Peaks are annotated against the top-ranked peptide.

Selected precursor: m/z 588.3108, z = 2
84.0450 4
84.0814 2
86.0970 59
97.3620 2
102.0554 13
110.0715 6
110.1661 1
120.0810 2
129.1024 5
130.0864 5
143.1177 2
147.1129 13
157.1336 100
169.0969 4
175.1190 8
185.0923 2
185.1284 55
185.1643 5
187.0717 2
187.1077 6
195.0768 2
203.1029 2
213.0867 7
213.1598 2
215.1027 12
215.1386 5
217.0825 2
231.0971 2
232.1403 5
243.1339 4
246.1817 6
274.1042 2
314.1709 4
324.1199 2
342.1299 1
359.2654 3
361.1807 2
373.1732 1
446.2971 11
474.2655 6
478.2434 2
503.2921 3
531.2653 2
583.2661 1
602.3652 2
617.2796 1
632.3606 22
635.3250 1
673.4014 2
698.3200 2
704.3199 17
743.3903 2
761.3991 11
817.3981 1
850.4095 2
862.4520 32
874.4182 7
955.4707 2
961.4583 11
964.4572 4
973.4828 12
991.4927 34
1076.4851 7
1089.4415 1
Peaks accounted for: 84.05 imm(E-H2O) | 84.08 imm(K-NH3) | 86.10 imm(L/I) | 102.06 imm(E) | 129.10 y1-H2O | 130.09 y1-NH3 | 147.11 y1 | 157.13 a2 | 185.13 b2 | 185.16 LV-CO internal | 187.07 EG internal | 203.10 ET-CO internal | 213.09 ET-H2O internal | 213.16 LV internal | 215.14 LE-CO internal | 217.08 ES internal | 231.10 ET internal | 243.13 LE internal | 246.18 y2 | 274.10 GES internal | 314.17 b3 | 359.27 y3 | 446.30 y4 | 583.27 b6-H2O | 632.36 y6 | 743.39 y7-H2O | 761.40 y7 | 862.45 y8 | 973.48 y9-H2O | 991.49 y9
Peptide: ALETEGESLVK - 0.99
Calculated monoisotopic mass: 1174.6081 Da | Intensity explained: 77% | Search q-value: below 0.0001 | Source protein: Poly(R)-hydroxyalkanoic acid synthase, class I (Pden_0958, A1B0M5) | Position in protein: 361-371 | Protein's organism: Paracoccus denitrificans | Neutral mass: 1174.607 Da | Residues whose order the peaks leave open: A1-L2, G6-E7

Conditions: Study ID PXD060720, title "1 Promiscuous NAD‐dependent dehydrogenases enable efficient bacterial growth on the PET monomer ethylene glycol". Organism(s): Paracoccus denitrificans SD1. The study asks which enzymes let Paracoccus denitrificans grow on the PET monomer ethylene glycol. Label-free whole-cell proteomics compared cells grown on ethylene glycol with cells grown on glyoxylate, and also profiled laboratory-evolved strains grown on ethylene glycol. Experimental condition: material: cells. The proteins were cleaved with trypsin. The peptide ions were fragmented by HCD; the mass spectrometer was Orbitrap Exploris 480.